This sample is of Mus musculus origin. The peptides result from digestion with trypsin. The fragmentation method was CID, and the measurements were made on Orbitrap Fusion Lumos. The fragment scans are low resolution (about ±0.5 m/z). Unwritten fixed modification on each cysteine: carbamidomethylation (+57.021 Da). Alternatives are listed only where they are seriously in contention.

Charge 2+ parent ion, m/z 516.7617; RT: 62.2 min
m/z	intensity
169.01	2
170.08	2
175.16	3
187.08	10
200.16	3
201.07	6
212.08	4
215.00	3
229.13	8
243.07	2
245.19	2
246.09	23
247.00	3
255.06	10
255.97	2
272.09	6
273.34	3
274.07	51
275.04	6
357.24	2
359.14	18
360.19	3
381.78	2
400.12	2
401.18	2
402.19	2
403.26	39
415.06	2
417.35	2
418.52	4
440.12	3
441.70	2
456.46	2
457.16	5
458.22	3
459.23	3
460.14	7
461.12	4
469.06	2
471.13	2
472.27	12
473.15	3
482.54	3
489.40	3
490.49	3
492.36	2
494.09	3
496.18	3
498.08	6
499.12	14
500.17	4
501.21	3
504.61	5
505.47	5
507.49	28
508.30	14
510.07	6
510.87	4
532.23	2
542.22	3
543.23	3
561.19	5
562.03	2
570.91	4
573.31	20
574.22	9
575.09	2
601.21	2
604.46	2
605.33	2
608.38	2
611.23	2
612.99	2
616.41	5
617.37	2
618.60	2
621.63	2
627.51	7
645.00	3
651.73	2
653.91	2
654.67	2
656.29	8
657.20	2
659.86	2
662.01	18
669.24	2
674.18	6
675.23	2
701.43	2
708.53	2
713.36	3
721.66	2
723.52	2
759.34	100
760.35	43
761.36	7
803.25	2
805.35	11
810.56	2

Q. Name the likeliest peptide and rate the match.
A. SWWTLPDK (99%)

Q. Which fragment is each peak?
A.
759.34 y6
274.07 b2
760.35 y6+i
507.49 precursor-H2O^2
246.09 a2
573.31 y5
359.14 y3
472.27 y4
574.22 y5+i
656.29 b5-H2O
460.14 b3
561.19 b4
360.19 y3+i
543.23 b4-H2O
657.20 b5-H2O+i
562.03 b4+i